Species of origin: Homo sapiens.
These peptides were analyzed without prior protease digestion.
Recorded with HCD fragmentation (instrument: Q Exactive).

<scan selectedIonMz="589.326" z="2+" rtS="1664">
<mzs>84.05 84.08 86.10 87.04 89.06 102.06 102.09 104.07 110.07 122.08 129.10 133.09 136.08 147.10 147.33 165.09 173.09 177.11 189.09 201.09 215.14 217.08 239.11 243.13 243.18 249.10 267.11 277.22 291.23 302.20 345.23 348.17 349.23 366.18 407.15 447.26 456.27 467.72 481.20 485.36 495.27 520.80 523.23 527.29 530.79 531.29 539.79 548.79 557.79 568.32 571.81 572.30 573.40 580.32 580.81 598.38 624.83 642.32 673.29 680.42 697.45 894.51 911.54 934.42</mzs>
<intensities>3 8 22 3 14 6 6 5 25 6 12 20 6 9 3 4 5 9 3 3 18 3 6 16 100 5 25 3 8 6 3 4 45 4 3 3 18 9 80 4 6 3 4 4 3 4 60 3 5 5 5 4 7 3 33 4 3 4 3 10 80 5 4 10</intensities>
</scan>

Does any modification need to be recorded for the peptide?
No, there is none to report.

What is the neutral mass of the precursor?
In daltons, 1176.637, from (m/z − 1.00728) × 2.

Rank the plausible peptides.
HEVDPVRRAV
Match probability: 0.99
Runners-up: none

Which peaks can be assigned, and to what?
697.45	y6
481.20	b4
349.23	y6(2+)
580.81	precursor-NH3(2+)
267.11	b2
110.07	imm H
456.27	y8(2+)
680.42	y6-NH3
102.06	imm E
495.27	b8(2+)
239.11	a2
249.10	b2-H2O
894.51	y8-NH3
911.54	y8
531.29	b9(2+)+i
366.18	b3
348.17	b3-H2O
580.32	precursor-H2O(2+)
520.80	y9(2+)
84.05	imm E-H2O
345.23	y3
530.79	b9(2+)

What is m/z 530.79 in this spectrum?
The peak at m/z 530.79 is the ion b9(2+), which here means the first 9 residues (HEVDPVRRA), charge 2+.